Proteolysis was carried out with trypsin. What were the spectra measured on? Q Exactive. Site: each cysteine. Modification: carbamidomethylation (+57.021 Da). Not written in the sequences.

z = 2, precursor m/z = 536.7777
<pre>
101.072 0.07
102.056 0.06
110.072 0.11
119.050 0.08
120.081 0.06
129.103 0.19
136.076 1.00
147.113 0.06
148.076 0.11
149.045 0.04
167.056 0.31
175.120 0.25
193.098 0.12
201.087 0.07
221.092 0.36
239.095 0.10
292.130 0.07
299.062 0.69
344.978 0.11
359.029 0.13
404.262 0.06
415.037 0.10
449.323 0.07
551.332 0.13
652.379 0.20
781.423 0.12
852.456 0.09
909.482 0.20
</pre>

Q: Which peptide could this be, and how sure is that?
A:
1) YGAETFTKR	secure, 99%

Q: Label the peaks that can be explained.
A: 102.056 -> immonium E, 120.081 -> immonium F, 136.076 -> immonium Y, 175.120 -> y1, 193.098 -> a2, 201.087 -> internal AE, 221.092 -> b2, 292.130 -> b3, 404.262 -> y3, 551.332 -> y4, 652.379 -> y5, 781.423 -> y6, 852.456 -> y7, 909.482 -> y8

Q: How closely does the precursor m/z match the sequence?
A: Referenced to the computed m/z of 536.7747, the error is +5.5 ppm.

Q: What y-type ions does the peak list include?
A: y1, y3, y4, y5, y6, y7 and y8.

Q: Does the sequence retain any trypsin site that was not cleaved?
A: 1, C-terminal to K8.